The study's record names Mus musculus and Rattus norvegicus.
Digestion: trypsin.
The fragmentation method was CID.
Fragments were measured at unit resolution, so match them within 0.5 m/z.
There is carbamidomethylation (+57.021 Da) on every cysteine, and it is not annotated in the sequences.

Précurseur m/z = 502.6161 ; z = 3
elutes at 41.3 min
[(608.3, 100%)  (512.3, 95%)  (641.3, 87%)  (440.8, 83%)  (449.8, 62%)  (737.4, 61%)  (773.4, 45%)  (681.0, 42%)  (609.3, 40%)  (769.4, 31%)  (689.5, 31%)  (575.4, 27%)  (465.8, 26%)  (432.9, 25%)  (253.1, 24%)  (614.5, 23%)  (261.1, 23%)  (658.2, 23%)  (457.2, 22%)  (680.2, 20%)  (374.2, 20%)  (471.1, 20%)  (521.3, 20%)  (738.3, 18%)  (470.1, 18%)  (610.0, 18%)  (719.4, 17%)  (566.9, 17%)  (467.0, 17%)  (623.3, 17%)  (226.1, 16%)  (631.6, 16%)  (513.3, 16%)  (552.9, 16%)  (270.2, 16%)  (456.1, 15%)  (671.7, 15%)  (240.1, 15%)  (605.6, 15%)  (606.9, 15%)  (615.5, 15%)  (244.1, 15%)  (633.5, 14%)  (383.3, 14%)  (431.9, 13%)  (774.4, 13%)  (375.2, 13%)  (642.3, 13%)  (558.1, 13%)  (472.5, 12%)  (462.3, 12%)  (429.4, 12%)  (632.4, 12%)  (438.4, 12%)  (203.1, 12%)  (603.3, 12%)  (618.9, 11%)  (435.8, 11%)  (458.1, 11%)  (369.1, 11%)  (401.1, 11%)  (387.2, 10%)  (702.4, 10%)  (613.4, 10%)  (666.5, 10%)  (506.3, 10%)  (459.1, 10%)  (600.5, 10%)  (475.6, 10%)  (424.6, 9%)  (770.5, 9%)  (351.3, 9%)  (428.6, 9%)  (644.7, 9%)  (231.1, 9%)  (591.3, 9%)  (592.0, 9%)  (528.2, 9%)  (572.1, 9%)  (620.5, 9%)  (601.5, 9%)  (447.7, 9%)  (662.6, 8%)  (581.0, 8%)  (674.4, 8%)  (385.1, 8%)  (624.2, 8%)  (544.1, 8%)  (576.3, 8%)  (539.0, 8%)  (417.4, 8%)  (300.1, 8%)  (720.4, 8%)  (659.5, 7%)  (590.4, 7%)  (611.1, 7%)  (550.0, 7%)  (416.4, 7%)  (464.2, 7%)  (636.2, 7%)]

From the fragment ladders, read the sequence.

In neutral form, the 3+ precursor at m/z 502.6161 has a mass of 1504.826 Da.

The y series is read from the C-terminus and starts from water plus a proton (19.018):
y2 261.1: +242.1 = a gap that fits E + L/I, or K/Q + N (order open)
y3 374.2: +113.1 = L/I
y4 521.3: +147.1 = F
y5 608.3: +87.0 = S
y6 737.4: +129.1 = E
Last y ion to MH+: 768.4 = a gap (residues unknown)

b-ion ladder, read starting at the N-terminus, from a single proton (1.007):
b2 270.2: +269.2 = a gap that fits L/I + R (order open)
b3 383.3: +113.1 = L/I
b4 512.3: +129.0 = E
b5 641.3: +129.0 = E
b6 769.4: +128.1 = K/Q

Putting the steps together: [gap 269.2]LEE(K/Q)ESFL[gap 242.1]. This is not a full sequence. Mass does not tell L from I, so L stands for either.

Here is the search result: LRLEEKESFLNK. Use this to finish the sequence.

269.2 Da is LR, whose residues add up to 269.185.
242.1 Da is NK, whose residues add up to 242.138.
Its calculated mass is 1504.825 Da, and the precursor gives 1504.826.

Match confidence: near certain
Peaks accounted for: 608.3 -> y5, 512.3 -> b4, 641.3 -> b5, 440.8 -> b7-H2O^2, 449.8 -> b7^2, 737.4 -> y6, 609.3 -> y5+i, 769.4 -> b6, 253.1 -> b2-NH3, 261.1 -> y2, 374.2 -> y3, 521.3 -> y4, 738.3 -> y6+i, 566.9 -> b9^2, 513.3 -> b4+i, 270.2 -> b2, 244.1 -> y2-NH3, 383.3 -> b3, 642.3 -> b5+i, 618.9 -> y10^2, 369.1 -> y6^2, 770.5 -> b6+i, 590.4 -> y5-H2O